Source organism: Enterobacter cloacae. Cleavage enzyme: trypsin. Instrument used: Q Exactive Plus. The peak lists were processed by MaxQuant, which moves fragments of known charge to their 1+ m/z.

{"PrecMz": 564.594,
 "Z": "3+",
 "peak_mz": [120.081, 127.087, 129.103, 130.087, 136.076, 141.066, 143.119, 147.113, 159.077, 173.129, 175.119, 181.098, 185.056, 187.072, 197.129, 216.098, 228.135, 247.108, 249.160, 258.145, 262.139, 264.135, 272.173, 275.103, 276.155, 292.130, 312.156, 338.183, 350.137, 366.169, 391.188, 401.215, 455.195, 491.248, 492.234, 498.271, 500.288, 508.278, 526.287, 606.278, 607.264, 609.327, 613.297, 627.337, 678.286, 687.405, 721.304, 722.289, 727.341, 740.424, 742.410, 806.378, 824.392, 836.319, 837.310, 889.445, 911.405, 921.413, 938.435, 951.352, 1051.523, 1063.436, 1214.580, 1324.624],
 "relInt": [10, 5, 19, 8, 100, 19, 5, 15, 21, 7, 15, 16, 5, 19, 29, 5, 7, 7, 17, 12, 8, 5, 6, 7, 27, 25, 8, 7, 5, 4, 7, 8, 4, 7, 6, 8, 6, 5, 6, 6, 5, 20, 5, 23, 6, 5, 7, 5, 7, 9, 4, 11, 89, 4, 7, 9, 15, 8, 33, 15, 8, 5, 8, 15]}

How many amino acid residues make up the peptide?
A total of 14 residues.

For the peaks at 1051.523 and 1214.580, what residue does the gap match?
That is a gap of 163.057, so it matches tyrosine (Y) (residue mass 163.063).

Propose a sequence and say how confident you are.
GEYQYLNPNDHVN[Deamidated]K
Conf.: confident
Also possible: -

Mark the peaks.
129.103 y1-H2O
130.087 y1-NH3
136.076 immonium Y
147.113 y1
159.077 a2
187.072 b2
228.135 internal-LN
262.139 y2
264.135 internal-YQ-CO
292.130 internal-YQ
350.137 b3
455.195 internal-YQY
498.271 y4
613.297 y5
678.286 internal-PNDHVN[Deamidated]
727.341 y6
806.378 y7-H2O
824.392 y7
921.413 y8-NH3
938.435 y8
1051.523 y9
1214.580 y10
1324.624 y11-H2O